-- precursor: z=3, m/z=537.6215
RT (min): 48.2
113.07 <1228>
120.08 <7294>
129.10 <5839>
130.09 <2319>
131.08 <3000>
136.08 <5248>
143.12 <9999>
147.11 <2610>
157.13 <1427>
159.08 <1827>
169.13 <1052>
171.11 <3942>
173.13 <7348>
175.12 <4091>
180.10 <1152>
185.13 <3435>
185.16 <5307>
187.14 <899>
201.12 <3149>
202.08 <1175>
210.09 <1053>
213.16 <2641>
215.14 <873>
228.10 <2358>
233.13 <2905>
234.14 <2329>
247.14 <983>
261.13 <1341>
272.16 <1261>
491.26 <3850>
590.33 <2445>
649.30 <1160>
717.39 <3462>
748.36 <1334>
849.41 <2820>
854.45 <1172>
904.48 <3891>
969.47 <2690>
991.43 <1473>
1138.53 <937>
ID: GTSLALVDHDTAALAR
Confidence: 90%
Runners-up: none found
Modifications: none
Elemental formula: C68H115N21O24
Calculated mass: 1609.8424 Da
Precursor mass error: +0.2 ppm
Explained intensity: 16%
Cleavages seen: 5 of 15
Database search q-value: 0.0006
Neutral mass: 1609.843 Da
Order not fixed by the main ion series: G1-T2, S3-V7, D10-A15
Fragment annotation: [(175.12, "y1"), (717.39, "y7"), (854.45, "y8"), (969.47, "y9"), (159.08, "b2"), (228.10, "b3-18"), (131.08, "a2")]

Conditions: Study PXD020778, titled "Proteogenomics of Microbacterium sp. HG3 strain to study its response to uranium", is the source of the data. This sample is of Microbacterium sp. origin. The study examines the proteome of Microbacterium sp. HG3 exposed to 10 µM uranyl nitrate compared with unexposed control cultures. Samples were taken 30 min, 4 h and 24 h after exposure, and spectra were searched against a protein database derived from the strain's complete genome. Sample conditions: strain: HG3. The protease here was trypsin. Which instrument? Q Exactive HF.